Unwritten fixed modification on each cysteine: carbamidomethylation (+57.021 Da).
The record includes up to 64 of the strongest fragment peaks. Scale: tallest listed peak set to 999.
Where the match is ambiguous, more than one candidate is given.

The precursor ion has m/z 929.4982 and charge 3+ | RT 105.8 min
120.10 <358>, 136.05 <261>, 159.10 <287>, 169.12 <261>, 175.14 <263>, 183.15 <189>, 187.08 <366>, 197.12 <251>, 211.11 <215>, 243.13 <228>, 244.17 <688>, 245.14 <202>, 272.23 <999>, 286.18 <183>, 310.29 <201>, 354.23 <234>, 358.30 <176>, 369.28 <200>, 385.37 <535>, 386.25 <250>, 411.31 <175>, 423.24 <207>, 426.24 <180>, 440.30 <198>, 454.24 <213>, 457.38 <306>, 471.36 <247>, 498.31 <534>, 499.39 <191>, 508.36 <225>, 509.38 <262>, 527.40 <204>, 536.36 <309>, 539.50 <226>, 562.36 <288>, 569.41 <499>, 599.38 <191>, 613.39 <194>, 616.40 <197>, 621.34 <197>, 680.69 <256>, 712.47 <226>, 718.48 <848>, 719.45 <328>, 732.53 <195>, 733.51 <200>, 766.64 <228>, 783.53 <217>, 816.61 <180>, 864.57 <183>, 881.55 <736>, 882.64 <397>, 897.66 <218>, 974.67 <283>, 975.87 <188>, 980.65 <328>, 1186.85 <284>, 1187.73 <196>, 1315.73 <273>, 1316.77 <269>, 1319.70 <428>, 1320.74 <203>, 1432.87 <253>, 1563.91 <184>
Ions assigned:
m/z 175.14: y1 +R
m/z 272.23: y2 +P
m/z 385.37: y3 +L
m/z 498.31: y4 +L
m/z 569.41: y5 +A
m/z 732.53: y6 +Y
m/z 974.67: y8 +NQ
m/z 1319.70: y11 +DET
m/z 1432.87: y12 +L
m/z 1563.91: y13 +M
m/z 187.08: b2 +SV
m/z 286.18: b3 +V
m/z 471.36: b5 +NA
m/z 881.55: b9
m/z 169.12: b2-H2O
m/z 454.24: b5-NH3
m/z 864.57: b9-NH3
m/z 159.10: a2
m/z 136.05: Imm-Y
m/z 499.39: y4 isotope
m/z 882.64: b9 isotope
m/z 975.87: y8 isotope
m/z 1320.74: y11 isotope
Best match: SVVNATPVILTQMLDETNQYALLPR
Posterior probability: 0.99
Mods: none
Molecular formula: C123H204N32O39S
Error: +1.6 ppm
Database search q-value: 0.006
Organism: Toxoplasma gondii
Residues whose order the peaks leave open: S1-V2, N4-A5, T6-I9, L10-Q12, D15-T17, N18-Q19

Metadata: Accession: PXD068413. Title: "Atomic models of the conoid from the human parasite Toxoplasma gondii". Sample from Toxoplasma gondii. Cleavage enzyme: trypsin. The instrument used was Orbitrap Eclipse. MS2 resolution: low (0.5 m/z tolerance).